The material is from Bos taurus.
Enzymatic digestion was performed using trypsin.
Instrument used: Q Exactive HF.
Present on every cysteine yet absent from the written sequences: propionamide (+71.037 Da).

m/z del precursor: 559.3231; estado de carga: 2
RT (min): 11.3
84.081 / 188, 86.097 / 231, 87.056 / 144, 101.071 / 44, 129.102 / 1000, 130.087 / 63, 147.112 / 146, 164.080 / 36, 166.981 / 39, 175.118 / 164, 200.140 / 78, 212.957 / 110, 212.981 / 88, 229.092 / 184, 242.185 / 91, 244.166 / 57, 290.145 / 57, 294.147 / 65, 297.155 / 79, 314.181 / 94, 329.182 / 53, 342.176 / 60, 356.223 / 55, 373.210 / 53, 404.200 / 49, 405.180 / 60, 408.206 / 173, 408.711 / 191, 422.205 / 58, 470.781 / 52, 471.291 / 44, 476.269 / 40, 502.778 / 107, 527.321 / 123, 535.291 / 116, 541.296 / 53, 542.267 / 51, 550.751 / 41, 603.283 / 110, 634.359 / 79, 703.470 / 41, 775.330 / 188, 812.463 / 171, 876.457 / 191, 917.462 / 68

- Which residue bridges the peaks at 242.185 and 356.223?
  The two peaks differ by 114.038; this matches asparagine (N), residue mass 114.043.

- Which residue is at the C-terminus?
  It is lysine (K).

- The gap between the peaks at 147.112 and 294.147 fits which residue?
  They sit 147.035 apart, and that matches methionine (M) with oxidation (residue mass 147.035).

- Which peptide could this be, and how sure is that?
  LKNQVIQM[+15.9949]K
Confidence in the match: high

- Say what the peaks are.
  147.112 is y1, 294.147 is y2, 422.205 is y3, 535.291 is y4, 634.359 is y5, 876.457 is y7, 502.778 is y8^2, 242.185 is b2, 356.223 is b3, 129.102 is y1-H2O, 130.087 is y1-NH3, 405.180 is y3-NH3, 471.291 is y4-CH4SO, 812.463 is y7-CH4SO, 470.781 is y8-CH4SO^2, 527.321 is prec-CH4SO^2, 84.081 is imm K-NH3, 86.097 is imm L/I, 87.056 is imm N, 101.071 is imm Q
Probably co-isolated: GGNIGDGGGAADR (2+), giving 175.118 is y1, 229.092 is b3, 290.145 is y2, 342.176 is b4, 603.283 is y7, 775.330 is y9